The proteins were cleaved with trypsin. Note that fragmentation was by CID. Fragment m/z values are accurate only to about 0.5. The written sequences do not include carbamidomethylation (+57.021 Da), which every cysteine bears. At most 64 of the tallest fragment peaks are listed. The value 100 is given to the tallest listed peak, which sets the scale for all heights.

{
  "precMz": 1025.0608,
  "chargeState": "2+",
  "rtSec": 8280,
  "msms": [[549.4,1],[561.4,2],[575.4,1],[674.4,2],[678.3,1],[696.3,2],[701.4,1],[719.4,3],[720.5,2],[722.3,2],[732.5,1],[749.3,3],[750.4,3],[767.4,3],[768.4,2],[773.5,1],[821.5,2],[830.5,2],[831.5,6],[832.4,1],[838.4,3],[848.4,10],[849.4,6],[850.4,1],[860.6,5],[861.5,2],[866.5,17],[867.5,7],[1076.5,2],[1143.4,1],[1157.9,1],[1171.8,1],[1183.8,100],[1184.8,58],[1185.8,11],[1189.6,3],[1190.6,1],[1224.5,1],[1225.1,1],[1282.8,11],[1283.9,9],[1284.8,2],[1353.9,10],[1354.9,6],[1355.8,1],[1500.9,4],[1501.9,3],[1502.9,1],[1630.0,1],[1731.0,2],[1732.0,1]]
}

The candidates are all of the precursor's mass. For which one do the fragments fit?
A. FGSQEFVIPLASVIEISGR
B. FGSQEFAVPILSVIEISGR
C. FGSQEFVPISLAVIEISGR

Candidate B. How many b and y ions match? 11 for A, 16 for B and 10 for C.

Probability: 99%
What each peak is: 1183.8 (y11), 1184.8 (y11 isotope), 866.5 (b8), 1282.8 (y12), 1353.9 (y13), 848.4 (b8-H2O), 1283.9 (y12 isotope), 867.5 (b8 isotope), 1354.9 (y13 isotope), 860.6 (y8), 1500.9 (y14), 767.4 (b7), 1189.6 (b11), 749.3 (b7-H2O), 838.4 (a8), 1501.9 (y14 isotope), 674.4 (y6), 561.4 (y5), 861.5 (y8 isotope), 1731.0 (b16), 768.4 (b7 isotope), 1190.6 (b11 isotope), 773.5 (y7), 1732.0 (b16 isotope)